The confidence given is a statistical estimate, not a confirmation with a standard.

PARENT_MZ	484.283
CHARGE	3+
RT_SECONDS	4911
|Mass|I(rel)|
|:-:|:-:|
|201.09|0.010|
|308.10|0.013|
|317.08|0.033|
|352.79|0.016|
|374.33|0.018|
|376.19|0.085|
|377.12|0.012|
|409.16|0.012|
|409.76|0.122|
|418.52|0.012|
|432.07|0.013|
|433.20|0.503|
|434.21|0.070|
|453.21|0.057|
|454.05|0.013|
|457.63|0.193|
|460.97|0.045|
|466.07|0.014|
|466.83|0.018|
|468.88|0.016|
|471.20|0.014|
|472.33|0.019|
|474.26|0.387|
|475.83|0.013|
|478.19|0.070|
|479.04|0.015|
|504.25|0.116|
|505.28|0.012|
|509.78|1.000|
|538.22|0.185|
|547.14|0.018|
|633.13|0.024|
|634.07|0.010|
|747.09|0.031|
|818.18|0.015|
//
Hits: {"(tmt)-SVMSLAEAGK(tmt)": "99%"}
Calculated monoisotopic mass: 1449.8267 Da; Bond coverage: 6 of 9; Order not shown by the fragments: V2-M3, S4-A6
Annotation: 317.08 = b(1), 376.19 = y(1), 377.12 = y(1) 13C, 409.76 = b(6)^2, 433.20 = y(2), 434.21 = y(2) 13C, 453.21 = y(7)^2, 474.26 = b(7)^2, 478.19 = prec-H2O^3, 504.25 = y(3), 505.28 = y(3) 13C, 509.78 = b(8)^2, 538.22 = b(9)^2, 633.13 = y(4), 634.07 = y(4) 13C

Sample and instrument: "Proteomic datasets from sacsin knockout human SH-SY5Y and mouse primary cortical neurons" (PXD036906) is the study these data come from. The biological source of the sample is Mus musculus. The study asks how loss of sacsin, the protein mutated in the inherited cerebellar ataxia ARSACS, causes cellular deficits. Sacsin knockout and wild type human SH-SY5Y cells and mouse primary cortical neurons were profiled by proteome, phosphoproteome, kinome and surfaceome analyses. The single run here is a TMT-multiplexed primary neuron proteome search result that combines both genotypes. The proteins had been digested by trypsin. Fragmentation used: CID. Fragment tolerance: 0.5 m/z.